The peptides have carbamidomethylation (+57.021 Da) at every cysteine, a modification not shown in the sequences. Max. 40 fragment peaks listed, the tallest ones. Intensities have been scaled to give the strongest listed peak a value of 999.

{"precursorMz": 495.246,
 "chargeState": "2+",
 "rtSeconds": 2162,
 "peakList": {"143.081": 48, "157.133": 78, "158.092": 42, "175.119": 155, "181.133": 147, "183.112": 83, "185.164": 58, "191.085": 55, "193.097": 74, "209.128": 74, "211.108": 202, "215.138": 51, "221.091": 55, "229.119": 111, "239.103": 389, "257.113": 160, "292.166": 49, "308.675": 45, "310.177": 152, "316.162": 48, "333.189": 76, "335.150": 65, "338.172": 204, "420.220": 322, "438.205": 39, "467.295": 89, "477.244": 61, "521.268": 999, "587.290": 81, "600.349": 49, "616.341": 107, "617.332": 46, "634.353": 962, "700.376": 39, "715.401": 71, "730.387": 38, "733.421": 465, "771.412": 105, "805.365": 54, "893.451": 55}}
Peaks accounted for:
y1	175.119
y6	587.290
y7	700.376
y8	771.412
y1-NH3	158.092
a2	191.085
Rank 1: SMAINGSGPR
Confidence: high
Mods: none
Matched intensity: 8%
Bonds covered: 4 of 9
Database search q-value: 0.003
Protein match: L-asparagine permease 2 (ansP2, P9WQM7)
Location: 324-333
Neutral mass: 988.477 Da
Residues the ladder does not order: S1-M2, N5-P9

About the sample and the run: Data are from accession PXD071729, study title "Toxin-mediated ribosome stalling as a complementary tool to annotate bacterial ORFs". organism=Mycobacterium tuberculosis H37Rv. Protein digestion was performed with trypsin. Source instrument: Orbitrap Eclipse.